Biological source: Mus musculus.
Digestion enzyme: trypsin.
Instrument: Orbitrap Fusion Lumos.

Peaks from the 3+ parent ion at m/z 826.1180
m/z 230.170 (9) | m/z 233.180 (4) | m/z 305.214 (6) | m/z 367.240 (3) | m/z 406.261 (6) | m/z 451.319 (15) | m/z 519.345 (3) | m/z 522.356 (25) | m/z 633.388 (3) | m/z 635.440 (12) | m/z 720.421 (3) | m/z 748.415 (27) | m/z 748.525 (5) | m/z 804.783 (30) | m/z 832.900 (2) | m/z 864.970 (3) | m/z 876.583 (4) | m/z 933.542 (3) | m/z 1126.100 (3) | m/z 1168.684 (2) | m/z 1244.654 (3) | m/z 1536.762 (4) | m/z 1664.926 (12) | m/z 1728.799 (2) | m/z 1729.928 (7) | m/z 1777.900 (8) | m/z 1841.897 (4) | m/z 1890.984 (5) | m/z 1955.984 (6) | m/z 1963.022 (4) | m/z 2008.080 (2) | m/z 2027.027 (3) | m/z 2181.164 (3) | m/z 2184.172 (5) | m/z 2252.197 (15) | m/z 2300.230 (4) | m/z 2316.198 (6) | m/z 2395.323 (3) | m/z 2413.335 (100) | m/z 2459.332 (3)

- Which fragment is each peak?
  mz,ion
804.783,parent-CH4SO+++
748.415,b(4)+
522.356,y(2)+
451.319,y(1)+
635.440,y(3)+
1664.926,y(11)-CH4SO+
1777.900,b(12)-CH4SO+
305.214,tag ion
406.261,b(1)+
1890.984,b(13)-CH4SO+
748.525,y(4)+
876.583,y(5)+
1536.762,b(10)-CH4SO+
1841.897,b(12)+
1244.654,b(8)-CH4SO+
633.388,b(3)+
519.345,b(2)+
720.421,a(4)+
864.970,y(11)++
1168.684,y(7)+

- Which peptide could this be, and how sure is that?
  (+304.21)-TLNDM(+15.99)RQEYEQLIAK(+304.21)
ID confidence: 99%
Other candidates: none